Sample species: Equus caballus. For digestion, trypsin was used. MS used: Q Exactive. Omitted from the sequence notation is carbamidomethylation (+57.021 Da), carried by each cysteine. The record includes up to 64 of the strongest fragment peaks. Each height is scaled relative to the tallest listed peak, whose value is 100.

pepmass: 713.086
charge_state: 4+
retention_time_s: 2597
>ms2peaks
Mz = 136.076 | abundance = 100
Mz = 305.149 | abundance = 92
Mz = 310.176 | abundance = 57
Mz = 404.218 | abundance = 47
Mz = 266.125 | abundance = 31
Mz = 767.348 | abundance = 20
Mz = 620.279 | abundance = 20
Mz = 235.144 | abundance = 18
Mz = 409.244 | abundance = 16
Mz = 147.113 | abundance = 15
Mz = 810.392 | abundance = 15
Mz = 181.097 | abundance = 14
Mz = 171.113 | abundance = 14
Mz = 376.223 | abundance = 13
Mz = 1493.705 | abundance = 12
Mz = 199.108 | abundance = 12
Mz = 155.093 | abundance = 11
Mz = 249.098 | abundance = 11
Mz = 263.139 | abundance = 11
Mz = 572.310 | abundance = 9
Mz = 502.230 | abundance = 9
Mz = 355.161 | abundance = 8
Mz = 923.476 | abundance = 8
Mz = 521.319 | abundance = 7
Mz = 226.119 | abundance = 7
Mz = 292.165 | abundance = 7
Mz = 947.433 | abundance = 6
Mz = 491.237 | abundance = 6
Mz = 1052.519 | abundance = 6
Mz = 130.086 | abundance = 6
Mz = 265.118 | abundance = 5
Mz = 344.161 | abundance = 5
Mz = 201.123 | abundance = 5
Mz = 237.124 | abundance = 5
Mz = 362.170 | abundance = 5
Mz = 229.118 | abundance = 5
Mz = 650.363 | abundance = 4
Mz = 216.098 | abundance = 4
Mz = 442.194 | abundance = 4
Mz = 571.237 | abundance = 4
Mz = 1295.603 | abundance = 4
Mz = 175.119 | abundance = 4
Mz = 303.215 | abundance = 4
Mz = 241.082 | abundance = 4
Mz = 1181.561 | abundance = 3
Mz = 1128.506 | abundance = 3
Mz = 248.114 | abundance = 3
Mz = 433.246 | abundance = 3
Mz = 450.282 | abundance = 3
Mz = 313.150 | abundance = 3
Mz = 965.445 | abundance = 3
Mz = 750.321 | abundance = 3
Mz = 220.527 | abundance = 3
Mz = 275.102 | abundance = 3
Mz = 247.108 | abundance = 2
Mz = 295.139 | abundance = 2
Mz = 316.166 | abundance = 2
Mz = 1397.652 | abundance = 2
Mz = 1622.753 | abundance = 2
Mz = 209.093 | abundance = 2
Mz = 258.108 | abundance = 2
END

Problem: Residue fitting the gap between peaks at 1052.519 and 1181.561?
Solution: Here the gap is 129.042, a match for glutamate (E) with its residue mass of 129.043.

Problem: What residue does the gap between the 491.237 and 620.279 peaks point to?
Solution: They sit 129.042 apart, and that matches glutamate (E) (residue mass 129.043).

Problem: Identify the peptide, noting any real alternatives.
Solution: HQPQEFPTYVEPTNEEICEAFRK
ID confidence: confident, 99%

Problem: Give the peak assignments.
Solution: 136.076 (immonium Y), 266.125 (b2), 767.348 (b6), 620.279 (b5), 235.144 (internal-YV-CO), 147.113 (y1), 810.392 (y6), 181.097 (internal-PT-H2O), 171.113 (internal-PT-CO), 1493.705 (y12), 199.108 (internal-PT), 249.098 (b2-NH3), 263.139 (internal-YV), 502.230 (internal-PQEF), 355.161 (internal-PQE), 923.476 (y7), 521.319 (y4), 226.119 (internal-QP), 947.433 (b8-H2O), 491.237 (b4), 1052.519 (y8), 130.086 (y1-NH3), 265.118 (internal-TY), 344.161 (internal-PTY-H2O), 201.123 (internal-VE-CO), 237.124 (internal-TY-CO), 362.170 (internal-PTY), 229.118 (internal-VE), 650.363 (y5), 216.098 (internal-TN), 442.194 (internal-EPTN), 571.237 (internal-PTNEE), 1295.603 (y10), 303.215 (y2), 1181.561 (y9), 1128.506 (b9), 248.114 (b2-H2O), 450.282 (y3), 313.150 (internal-PTN), 965.445 (b8), 750.321 (b6-NH3), 247.108 (internal-TY-H2O), 295.139 (internal-PTN-H2O), 1622.753 (y13), 258.108 (internal-QE)